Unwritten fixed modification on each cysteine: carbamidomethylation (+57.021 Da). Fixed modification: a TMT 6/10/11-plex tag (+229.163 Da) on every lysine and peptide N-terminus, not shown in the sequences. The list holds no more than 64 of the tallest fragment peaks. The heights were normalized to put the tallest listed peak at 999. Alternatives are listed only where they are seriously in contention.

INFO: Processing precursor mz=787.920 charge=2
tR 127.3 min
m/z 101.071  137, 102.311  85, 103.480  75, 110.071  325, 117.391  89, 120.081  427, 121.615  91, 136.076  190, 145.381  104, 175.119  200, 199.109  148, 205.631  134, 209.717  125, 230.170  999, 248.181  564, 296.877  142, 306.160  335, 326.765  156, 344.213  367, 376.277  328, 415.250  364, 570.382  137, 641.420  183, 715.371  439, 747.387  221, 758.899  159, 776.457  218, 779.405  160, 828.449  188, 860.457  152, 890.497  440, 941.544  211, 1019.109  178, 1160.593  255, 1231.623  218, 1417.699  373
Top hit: NAWNIIQAEMR (99%)
Formula: C66[13C]4H112N19[15N]O19S; Theoretical neutral mass: 1573.8238 Da; Intensity explained: 48%; Backbone bonds with an ion: 7 of 10; Precursor neutral mass: 1573.825 Da; Order taken from the database: W3-N4, Q7-E9
Fragment matches:
101.071 imm. Q
175.119 y(1)
230.170 tag ion
306.160 y(2)
344.213 b(1)
415.250 b(2)
715.371 b(4)
747.387 y(6)
779.405 prec-NH3²⁺
828.449 b(5)
860.457 y(7)
941.544 b(6)
1160.593 y(9)
1231.623 y(10)

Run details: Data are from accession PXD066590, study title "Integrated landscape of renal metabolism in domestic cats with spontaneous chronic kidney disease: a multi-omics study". Sample: Felis catus. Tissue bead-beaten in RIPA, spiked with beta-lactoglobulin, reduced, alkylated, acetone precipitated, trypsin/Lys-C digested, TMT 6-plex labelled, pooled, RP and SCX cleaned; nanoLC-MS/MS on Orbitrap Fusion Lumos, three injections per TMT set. Sample conditions: material: kidney medulla. Protease for the digest: trypsin. MS/MS acquired on Orbitrap Fusion Lumos.